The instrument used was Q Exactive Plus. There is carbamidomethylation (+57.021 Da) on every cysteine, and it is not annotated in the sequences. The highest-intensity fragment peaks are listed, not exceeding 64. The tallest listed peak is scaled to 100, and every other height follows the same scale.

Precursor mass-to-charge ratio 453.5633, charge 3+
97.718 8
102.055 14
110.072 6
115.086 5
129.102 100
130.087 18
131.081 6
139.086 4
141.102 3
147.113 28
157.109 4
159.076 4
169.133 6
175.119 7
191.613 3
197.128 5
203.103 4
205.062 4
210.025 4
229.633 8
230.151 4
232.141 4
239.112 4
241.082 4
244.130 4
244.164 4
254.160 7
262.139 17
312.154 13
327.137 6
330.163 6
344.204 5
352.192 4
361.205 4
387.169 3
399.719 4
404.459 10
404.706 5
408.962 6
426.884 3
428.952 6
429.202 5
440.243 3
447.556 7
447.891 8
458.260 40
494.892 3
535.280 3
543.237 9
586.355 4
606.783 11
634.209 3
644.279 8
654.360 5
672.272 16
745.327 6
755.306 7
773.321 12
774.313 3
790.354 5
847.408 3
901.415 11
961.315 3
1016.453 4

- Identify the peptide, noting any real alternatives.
  - RPCEETKPVDK - secure

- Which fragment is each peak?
  147.113 y1; 262.139 y2; 361.205 y3; 458.260 y4; 229.633 y4(2+); 586.355 y5; 344.204 y6(2+); 254.160 b2; 543.237 b4; 672.272 b5; 773.321 b6; 387.169 b6(2+); 901.415 b7; 606.783 b10(2+); 129.102 y1-H2O; 130.087 y1-NH3; 244.130 y2-H2O; 440.243 y4-H2O; 399.719 y7-H2O(2+); 755.306 b6-H2O; 644.279 a5; 745.327 a6; 447.556 prec-H2O(3+); 447.891 prec-NH3(3+); 169.133 int. PV-CO; 197.128 int. PV; 230.151 int. TK; 312.154 int. PVD; 102.055 immonium E; 774.313 b6+i